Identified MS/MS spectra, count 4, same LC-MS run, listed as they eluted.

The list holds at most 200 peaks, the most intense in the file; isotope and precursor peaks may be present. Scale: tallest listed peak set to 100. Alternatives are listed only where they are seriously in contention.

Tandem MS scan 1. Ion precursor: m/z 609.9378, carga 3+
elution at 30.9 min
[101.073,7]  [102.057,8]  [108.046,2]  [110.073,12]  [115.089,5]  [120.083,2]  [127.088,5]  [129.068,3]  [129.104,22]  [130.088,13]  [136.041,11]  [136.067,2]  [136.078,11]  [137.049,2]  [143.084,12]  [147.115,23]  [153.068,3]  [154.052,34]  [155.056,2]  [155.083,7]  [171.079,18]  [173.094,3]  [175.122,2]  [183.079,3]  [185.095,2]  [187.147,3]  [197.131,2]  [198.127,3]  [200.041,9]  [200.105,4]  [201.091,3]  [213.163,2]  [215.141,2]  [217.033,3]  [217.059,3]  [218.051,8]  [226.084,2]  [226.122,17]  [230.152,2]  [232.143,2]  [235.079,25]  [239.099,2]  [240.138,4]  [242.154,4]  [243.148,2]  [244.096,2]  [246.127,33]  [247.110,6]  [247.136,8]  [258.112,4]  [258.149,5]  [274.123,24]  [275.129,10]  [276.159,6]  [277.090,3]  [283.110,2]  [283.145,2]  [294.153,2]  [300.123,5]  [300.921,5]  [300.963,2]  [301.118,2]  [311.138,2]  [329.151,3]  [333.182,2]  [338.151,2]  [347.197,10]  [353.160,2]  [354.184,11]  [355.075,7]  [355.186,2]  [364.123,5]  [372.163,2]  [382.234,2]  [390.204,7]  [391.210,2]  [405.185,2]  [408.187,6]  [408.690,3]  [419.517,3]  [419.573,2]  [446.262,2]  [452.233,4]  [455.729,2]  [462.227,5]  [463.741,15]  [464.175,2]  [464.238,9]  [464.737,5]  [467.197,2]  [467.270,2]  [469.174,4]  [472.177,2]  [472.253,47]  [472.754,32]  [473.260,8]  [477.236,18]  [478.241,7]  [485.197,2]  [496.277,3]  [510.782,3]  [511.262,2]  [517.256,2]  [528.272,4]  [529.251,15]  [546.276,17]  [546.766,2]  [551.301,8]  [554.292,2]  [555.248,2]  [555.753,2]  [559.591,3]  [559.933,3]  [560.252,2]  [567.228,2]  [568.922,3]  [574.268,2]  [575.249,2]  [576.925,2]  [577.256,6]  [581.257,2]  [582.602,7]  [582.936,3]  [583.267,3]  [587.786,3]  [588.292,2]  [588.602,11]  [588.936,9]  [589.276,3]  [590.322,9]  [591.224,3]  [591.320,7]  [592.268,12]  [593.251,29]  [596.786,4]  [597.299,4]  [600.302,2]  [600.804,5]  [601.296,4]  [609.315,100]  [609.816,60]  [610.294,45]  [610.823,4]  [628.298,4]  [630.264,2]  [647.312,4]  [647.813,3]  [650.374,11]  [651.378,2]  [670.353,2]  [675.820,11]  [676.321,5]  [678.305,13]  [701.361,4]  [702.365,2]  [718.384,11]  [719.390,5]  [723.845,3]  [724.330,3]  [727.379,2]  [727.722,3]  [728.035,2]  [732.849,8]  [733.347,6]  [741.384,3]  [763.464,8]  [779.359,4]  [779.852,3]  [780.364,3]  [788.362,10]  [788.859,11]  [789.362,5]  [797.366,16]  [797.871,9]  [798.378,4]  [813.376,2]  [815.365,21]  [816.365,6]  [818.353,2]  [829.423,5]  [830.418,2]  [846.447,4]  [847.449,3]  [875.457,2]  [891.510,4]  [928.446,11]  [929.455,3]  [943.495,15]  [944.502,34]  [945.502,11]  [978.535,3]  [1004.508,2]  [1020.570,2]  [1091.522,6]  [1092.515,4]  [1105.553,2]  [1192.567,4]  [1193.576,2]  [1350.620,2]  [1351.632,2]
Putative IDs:
1. SM[+15.9949]ENGTTYLHTDDAEK, 0.99
Explained peaks: imm E at 102.06; imm H at 110.07; y1-H2O at 129.10; y1-NH3 at 130.09; imm Y at 136.08; y1 at 147.12; b2-CH4SO at 171.08; b2 at 235.08; y2-H2O at 258.15; y2 at 276.16; internal ENG-H2O at 283.11; b3-CH4SO at 300.12; internal ENG at 301.12; y3 at 347.20; b3 at 364.12; y7^2 at 408.19; y7^2 13C at 408.69; y4 at 462.23; internal HTDD at 469.17; y5 at 577.26; y10-H2O^2 at 587.79; y10-H2O^2 13C at 588.29; prec-CH4SO^3 at 588.60; prec-CH4SO^3 13C at 588.94; prec-CH4SO^3 13C2 at 589.28; y10^2 at 596.79; y11^2 at 647.31; y11^2 13C at 647.81; y12^2 at 675.82; y12^2 13C at 676.32; y6 at 678.31; y13-H2O^2 at 723.85; y13-NH3^2 at 724.33; y13^2 at 732.85; y13^2 13C at 733.35; y14-H2O^2 at 788.36; y14-NH3^2 at 788.86; y14-NH3^2 13C at 789.36; y14^2 at 797.37; y14^2 13C at 797.87; y14^2 13C2 at 798.38; y7 at 815.37; y7 13C at 816.37; y8 at 928.45; y8 13C at 929.46; y9 at 1091.52; y10 at 1192.57; y10 13C at 1193.58

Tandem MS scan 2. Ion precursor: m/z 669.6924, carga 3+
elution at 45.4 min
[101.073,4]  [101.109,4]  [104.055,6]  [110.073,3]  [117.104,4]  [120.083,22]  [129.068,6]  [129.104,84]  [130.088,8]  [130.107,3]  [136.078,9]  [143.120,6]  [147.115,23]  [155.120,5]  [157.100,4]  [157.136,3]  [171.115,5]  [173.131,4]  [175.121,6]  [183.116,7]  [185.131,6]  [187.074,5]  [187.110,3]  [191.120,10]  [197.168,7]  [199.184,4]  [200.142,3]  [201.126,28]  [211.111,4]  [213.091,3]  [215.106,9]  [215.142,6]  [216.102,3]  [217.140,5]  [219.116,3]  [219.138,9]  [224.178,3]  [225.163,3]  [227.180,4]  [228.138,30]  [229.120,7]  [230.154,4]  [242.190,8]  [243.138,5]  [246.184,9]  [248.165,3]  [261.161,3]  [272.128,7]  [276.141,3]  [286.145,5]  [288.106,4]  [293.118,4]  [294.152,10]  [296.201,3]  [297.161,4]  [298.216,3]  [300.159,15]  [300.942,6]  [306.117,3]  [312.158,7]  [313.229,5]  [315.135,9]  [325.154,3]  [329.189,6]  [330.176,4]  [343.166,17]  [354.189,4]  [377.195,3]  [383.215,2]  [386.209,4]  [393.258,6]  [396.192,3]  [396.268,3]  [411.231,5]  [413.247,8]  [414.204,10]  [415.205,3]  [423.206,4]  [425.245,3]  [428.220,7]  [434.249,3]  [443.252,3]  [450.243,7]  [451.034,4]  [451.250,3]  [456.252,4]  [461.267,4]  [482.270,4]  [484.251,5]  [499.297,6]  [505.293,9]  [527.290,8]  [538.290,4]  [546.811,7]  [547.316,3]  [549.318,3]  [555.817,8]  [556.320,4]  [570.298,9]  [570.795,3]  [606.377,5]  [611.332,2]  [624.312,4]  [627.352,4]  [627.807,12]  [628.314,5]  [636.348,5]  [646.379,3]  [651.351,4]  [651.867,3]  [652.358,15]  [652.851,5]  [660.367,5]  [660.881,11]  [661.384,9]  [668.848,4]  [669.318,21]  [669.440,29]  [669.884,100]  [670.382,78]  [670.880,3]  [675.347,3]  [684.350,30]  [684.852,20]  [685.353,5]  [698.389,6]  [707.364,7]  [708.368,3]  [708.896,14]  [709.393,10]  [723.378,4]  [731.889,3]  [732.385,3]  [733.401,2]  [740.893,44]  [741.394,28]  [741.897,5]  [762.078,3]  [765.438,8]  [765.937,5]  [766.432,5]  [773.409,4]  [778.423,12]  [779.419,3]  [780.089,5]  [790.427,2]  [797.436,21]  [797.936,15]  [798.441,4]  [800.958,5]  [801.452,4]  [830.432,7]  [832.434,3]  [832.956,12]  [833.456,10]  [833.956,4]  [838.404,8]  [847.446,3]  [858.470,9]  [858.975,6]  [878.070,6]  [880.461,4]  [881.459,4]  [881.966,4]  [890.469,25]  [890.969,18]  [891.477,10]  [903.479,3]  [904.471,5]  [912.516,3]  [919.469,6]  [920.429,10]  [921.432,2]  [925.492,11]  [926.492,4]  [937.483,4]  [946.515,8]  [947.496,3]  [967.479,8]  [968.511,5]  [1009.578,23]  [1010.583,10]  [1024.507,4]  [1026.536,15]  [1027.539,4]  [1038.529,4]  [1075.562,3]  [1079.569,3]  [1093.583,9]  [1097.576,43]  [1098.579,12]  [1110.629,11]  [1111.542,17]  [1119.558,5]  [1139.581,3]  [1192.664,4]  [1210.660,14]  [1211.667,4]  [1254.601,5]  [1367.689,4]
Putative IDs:
1. AGVDALIIDTAHGHSVGVM[+15.9949]K, 0.99
Explained peaks: a2 at 101.07; imm K at 101.11; imm M at 104.06; imm H at 110.07; b2 at 129.07; y1-H2O at 129.10; y1-NH3 at 130.09; y1-H2O 13C at 130.11; y1 at 147.12; a3 at 200.14; b3 at 228.14; y2-CH4SO at 230.15; internal GVD at 272.13; y2-H2O at 276.14; internal VDA at 286.15; y2 at 294.15; internal ALI at 298.22; internal DAL at 300.16; b4-H2O at 325.15; b4 at 343.17; a5 at 386.21; b5-H2O at 396.19; internal DALI at 413.25; b5 at 414.20; b5 13C at 415.21; y4 at 450.24; y4 13C at 451.25; y9^2 at 484.25; a6 at 499.30; b6 at 527.29; y11-CH4SO^2 at 538.29; y5 at 549.32; y11^2 at 570.30; y11^2 13C at 570.80; y12^2 at 627.81; y12^2 13C at 628.31; y6 at 636.35; y13-H2O^2 at 675.35; y13^2 at 684.35; y13^2 13C at 684.85; y13^2 13C2 at 685.35; y14-CH4SO^2 at 708.90; y14-CH4SO^2 13C at 709.39; y14-H2O^2 at 731.89; y14-H2O^2 13C at 732.39; y14^2 at 740.89; y14^2 13C at 741.39; y14^2 13C2 at 741.90; y15-CH4SO^2 at 765.44; y15-CH4SO^2 13C at 765.94; y8-CH4SO at 766.43; y7 at 773.41; y15^2 at 797.44; y15^2 13C at 797.94; y15^2 13C2 at 798.44; y16-CH4SO^2 at 800.96; y8 at 830.43; y16^2 at 832.96; y16^2 13C at 833.46; y16^2 13C2 at 833.96; y17-CH4SO^2 at 858.47; y17-CH4SO^2 13C at 858.98; y17-H2O^2 at 881.46; y17-H2O^2 13C at 881.97; y17^2 at 890.47; y17^2 13C at 890.97; y17^2 13C2 at 891.48; y19^2 at 968.51; y10 at 1038.53; y11 at 1139.58; y12 at 1254.60; y13 at 1367.69
Likely co-fragmented peptide: KIATFGDNVFVK (2+), giving b2 at 242.19; y2 at 246.18; b3 at 313.23; y3 at 393.26; b7 at 733.40; y7 at 778.42; b8 at 847.45; y8 at 925.49; b9 at 946.52; y9 at 1026.54; b10 at 1093.58; y10 at 1097.58; y11 at 1210.66

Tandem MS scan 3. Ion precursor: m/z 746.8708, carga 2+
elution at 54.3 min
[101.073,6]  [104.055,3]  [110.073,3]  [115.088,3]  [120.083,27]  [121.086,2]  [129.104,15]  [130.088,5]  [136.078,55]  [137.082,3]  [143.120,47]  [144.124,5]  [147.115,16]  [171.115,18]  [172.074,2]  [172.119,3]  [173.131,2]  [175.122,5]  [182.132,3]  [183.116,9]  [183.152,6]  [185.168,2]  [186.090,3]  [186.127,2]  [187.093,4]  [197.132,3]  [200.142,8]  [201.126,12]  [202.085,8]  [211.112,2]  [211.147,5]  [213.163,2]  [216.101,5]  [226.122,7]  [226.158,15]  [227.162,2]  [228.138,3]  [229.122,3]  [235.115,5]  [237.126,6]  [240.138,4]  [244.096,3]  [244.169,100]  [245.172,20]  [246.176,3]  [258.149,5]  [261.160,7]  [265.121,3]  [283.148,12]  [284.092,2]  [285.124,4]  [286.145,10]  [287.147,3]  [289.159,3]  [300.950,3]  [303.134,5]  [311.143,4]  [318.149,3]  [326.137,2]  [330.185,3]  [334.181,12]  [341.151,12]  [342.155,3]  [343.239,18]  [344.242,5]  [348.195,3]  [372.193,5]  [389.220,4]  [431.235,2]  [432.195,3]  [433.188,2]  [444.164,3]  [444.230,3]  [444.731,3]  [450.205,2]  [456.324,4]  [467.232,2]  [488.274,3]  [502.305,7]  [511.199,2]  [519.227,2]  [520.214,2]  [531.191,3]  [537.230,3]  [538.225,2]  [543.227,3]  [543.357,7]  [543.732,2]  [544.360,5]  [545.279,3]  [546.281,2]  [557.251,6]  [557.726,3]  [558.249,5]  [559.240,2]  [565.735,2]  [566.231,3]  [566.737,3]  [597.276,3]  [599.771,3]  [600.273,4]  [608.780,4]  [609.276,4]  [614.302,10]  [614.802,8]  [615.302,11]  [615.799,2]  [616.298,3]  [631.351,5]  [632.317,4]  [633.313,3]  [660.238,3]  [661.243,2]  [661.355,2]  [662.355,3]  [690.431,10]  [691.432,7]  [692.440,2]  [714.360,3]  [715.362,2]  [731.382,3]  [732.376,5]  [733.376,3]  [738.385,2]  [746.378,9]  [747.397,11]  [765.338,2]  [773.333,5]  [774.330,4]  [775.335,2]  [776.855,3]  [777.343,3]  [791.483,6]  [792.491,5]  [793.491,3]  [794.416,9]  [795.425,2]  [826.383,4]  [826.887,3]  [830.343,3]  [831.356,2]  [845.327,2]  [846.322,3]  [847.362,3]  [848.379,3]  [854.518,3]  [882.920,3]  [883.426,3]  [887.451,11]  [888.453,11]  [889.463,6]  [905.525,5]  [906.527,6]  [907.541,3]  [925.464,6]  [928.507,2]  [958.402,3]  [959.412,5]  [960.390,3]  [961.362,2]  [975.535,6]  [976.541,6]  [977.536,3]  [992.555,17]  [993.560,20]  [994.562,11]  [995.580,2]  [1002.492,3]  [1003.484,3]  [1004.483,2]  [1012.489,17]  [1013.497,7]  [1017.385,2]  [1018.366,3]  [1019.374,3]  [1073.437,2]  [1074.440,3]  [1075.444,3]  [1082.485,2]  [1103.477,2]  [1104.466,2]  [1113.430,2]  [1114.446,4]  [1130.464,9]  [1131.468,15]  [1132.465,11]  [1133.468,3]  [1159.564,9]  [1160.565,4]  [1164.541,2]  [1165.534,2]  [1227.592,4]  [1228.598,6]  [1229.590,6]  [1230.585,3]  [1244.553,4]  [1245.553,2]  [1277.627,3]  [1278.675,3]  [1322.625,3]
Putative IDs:
1. GIYFSMYELQNK, 0.99
Explained peaks: imm Q at 101.07; imm M at 104.06; imm F at 120.08; imm F 13C at 121.09; y1-H2O at 129.10; y1-NH3 at 130.09; imm Y at 136.08; imm Y 13C at 137.08; a2 at 143.12; a2 13C at 144.12; y1 at 147.12; b2 at 171.12; b2 13C at 172.12; y2 at 261.16; b3 at 334.18; y3-NH3 at 372.19; y3 at 389.22; y4 at 502.31; y5 at 631.35; y6 at 794.42; y6 13C at 795.43; y7 at 925.46; y8 at 1012.49; y8 13C at 1013.50; y9 at 1159.56; y9 13C at 1160.57; y10 at 1322.63

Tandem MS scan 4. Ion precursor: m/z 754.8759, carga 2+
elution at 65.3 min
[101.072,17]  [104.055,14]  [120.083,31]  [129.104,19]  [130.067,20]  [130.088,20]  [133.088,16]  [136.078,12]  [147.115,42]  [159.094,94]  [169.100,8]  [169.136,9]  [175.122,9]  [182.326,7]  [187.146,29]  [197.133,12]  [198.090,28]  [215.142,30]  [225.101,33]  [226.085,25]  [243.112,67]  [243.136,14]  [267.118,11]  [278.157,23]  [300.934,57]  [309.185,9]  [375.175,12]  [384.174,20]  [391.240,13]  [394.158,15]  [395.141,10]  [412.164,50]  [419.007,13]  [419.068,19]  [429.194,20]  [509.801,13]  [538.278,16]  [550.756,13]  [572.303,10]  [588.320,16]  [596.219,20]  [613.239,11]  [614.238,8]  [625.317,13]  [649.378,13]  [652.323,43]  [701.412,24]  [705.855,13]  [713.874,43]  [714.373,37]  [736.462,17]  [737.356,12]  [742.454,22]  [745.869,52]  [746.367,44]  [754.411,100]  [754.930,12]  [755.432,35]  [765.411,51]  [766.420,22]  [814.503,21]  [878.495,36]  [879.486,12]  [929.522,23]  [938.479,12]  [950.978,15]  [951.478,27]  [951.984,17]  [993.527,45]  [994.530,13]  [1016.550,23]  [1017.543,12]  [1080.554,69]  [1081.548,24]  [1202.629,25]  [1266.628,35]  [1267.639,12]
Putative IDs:
1. QNWSDILNM[+15.9949]LMK, 0.99
Explained peaks: a1 at 101.07; imm M at 104.06; y1-H2O at 129.10; y1-NH3 at 130.09; y1 at 147.12; imm W at 159.09; b2-H2O at 225.10; b2-NH3 at 226.09; b2 at 243.11; y2 at 278.16; internal LNM[+15.9949] at 375.18; y3 at 391.24; b3-NH3 at 412.16; b3 at 429.19; y4 at 538.28; y5-CH4SO at 588.32; b5-H2O at 613.24; b5-H2O 13C at 614.24; y10-NH3^2 at 625.32; y5 at 652.32; y6-CH4SO at 701.41; prec-H2O^2 at 745.87; prec-H2O^2 13C at 746.37; y6 at 765.41; y6 13C at 766.42; y7 at 878.50; y8-CH4SO at 929.52; y8 at 993.53; y8 13C at 994.53; y9 at 1080.55; y9 13C at 1081.55; y10 at 1266.63; y10 13C at 1267.64

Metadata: Cleaved with trypsin. Fragmentation by HCD; spectra measured on Q Exactive HF-X.